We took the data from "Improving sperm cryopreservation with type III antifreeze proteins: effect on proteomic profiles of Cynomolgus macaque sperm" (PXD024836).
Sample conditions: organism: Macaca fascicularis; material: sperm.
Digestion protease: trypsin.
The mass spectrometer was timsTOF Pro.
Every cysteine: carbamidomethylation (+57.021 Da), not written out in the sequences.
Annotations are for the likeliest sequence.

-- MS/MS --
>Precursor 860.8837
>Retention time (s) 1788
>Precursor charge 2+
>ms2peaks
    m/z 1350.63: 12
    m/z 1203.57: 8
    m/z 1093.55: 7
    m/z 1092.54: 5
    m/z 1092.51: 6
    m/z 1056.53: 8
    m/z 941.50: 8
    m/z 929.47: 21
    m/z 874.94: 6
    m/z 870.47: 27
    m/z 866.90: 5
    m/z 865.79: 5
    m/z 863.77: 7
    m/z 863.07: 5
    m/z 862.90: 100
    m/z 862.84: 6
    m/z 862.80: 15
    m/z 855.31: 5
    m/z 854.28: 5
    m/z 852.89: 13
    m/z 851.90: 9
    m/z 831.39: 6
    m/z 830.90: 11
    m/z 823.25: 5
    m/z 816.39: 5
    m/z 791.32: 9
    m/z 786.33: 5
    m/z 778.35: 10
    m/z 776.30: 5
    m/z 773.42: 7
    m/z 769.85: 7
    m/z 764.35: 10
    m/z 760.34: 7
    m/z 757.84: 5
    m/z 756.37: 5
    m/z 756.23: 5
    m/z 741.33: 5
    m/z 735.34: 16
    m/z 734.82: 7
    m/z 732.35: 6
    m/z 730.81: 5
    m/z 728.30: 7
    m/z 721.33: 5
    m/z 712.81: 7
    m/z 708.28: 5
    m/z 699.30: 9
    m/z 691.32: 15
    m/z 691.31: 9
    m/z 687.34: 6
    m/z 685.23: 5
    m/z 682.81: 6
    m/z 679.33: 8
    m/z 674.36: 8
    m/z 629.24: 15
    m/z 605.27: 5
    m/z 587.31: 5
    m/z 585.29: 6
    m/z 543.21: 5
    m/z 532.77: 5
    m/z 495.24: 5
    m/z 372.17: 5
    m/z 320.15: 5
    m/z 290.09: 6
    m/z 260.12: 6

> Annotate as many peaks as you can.
629.24  y(6)
372.17  b(3) +LEE
679.33  b(6) +LGH
816.39  b(7) +H
929.47  b(8) +I
1092.54  b(9) +Y
691.31  b(12)²⁺ +SSD
778.35  b(14)²⁺ +SS
730.81  y(13)-H2O²⁺

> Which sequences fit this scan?
LEELGHHIYSSDSSF (confidence 99%)

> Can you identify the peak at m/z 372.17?
The identity of the m/z 372.17 peak is b(3): the first 3 residues (LEE), charge 1+.

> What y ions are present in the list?
y6.

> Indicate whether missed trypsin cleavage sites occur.
No, none.

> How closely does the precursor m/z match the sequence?
Expected m/z 860.8943; deviation -12.3 ppm.